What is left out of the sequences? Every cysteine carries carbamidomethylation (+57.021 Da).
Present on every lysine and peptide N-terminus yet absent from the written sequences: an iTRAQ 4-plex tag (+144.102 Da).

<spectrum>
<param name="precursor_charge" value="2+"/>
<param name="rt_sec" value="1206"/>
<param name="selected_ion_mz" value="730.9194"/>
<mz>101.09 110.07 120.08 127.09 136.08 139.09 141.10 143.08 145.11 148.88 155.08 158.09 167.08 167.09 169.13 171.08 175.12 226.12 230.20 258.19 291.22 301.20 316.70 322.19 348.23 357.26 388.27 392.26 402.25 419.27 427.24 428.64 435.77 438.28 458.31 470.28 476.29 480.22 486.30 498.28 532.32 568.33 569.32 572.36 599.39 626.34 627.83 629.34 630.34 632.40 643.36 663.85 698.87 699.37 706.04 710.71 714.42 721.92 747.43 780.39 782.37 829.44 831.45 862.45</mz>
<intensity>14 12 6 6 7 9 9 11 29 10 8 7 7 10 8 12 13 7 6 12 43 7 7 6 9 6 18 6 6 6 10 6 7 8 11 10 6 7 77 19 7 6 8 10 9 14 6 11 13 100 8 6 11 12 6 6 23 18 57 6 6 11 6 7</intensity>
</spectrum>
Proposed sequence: LVEIDN[+0.9840]GKQR (0.99)
Mods: deamidation on N6
Calculated mass: 1459.8238 Da
Error: +0.3 ppm
Cleavages seen: 7 of 9
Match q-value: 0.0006
Protein match: Prelamin-A/C (LMNA, P02545)
Residues: 226-235
Taxon: Homo sapiens
Order taken from the database: G7-Q9
Ion assignments: 175.12 y1, 632.40 y4, 747.43 y5, 862.45 y6, 258.19 b1, 357.26 b2, 486.30 b3, 599.39 b4, 714.42 b5, 829.44 b6, 158.09 y1-17, 230.20 a1, 458.31 a3, 721.92 prec-18(2+), 145.11 cleaved tag

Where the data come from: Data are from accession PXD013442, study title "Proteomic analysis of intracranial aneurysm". Organism(s): Homo sapiens. The sample: material: brain vessel tissue; groups in itraq mix: control and three intracranial aneurysm subgroups (pooled). Proteins were cut into peptides with trypsin. Acquisition: HCD on LTQ Orbitrap.